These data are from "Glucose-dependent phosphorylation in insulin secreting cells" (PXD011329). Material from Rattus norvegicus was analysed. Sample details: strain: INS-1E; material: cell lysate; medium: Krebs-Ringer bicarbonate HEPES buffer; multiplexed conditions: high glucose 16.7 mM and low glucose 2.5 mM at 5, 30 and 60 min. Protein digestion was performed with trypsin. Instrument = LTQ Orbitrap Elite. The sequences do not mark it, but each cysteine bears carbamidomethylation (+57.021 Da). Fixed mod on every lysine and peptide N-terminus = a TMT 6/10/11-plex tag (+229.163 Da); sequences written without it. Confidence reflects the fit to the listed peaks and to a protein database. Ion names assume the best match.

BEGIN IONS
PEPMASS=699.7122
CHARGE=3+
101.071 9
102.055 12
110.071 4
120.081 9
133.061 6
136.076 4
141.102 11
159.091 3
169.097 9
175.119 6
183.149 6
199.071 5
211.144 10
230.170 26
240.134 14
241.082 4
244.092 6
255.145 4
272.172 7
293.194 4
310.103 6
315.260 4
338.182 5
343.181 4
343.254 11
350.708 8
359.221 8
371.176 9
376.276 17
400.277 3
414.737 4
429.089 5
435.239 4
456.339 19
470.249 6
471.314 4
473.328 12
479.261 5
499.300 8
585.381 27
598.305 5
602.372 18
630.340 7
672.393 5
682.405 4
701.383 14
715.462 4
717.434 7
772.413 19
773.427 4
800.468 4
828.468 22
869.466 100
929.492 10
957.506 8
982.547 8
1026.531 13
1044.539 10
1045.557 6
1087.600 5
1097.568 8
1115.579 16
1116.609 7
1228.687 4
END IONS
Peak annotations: {"imm(Q)": 101.071, "imm(E)": 102.055, "int PA-28": 141.102, "int PA": 169.097, "y1": 175.119, "int LP-28": 183.149, "int LP": 211.144, "whole tag": 230.170, "int PAA": 240.134, "int DQ": 244.092, "y2-17": 255.145, "y2": 272.172, "a1": 315.260, "b1": 343.254, "int PAAM": 371.176, "y8(2+)": 435.239, "b2": 456.339, "y4": 499.300, "b3": 585.381, "int PAAMVQ": 598.305, "y5": 630.340, "y6": 701.383, "y7": 772.413, "a5": 800.468, "b5": 828.468, "y8": 869.466, "b6": 957.506, "y9": 982.547, "b7-18": 1026.531, "b7": 1044.539, "b8-18": 1097.568, "b8": 1115.579}
Call: ILEDQESALPAAMVQPR, very high, 99%
PTMs: only the fixed ones
Molecular formula: C88[13C]4H154N23[15N]O29S
Explained intensity: 69%
Bonds covered: 14 of 16
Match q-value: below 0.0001
Measured neutral mass: 2096.115 Da